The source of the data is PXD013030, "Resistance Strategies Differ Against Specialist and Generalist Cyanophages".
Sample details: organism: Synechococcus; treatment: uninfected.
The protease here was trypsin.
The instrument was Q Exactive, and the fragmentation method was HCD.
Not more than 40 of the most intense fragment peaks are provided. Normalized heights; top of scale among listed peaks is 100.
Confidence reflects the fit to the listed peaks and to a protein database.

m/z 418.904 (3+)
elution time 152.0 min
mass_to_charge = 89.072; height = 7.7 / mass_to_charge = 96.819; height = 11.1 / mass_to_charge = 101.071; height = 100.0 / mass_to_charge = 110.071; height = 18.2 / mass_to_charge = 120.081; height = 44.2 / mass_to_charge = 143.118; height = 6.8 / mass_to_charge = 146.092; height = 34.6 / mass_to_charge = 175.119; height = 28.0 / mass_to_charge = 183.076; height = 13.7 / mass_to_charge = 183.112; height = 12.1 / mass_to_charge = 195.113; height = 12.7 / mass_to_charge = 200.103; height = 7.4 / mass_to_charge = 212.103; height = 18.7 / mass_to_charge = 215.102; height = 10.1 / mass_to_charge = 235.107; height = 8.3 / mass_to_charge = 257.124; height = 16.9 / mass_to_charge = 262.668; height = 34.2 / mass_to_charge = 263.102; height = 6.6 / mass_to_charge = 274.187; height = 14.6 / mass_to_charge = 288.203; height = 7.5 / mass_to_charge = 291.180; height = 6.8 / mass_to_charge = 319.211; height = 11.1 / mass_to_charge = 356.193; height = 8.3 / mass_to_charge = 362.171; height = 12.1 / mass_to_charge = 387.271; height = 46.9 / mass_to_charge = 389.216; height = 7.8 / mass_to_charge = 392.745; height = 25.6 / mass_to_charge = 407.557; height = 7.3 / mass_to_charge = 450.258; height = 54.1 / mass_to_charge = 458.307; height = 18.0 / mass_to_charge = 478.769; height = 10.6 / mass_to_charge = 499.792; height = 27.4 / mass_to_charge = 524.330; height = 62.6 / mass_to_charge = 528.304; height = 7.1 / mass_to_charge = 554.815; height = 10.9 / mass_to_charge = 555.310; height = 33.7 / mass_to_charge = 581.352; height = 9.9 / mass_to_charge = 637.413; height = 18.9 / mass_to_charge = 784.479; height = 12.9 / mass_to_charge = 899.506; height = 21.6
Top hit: (cam)-AQVDFIHLVR [65%]; alternatively other [35%]
Precursor neutral mass: 1253.690 Da
Fragment assignments: 175.119 y1, 274.187 y2, 387.271 y3, 524.330 y4, 262.668 y4++, 637.413 y5, 319.211 y5++, 784.479 y6, 392.745 y6++, 899.506 y7, 450.258 y7++, 499.792 y8++, 257.124 b2, 356.193 b3, 554.815 y9-H2O++, 555.310 y9-NH3++, 101.071 a1, 215.102 internal VD, 235.107 internal DF-CO, 263.102 internal DF, 362.171 internal VDF, 110.071 imm(H), 120.081 imm(F)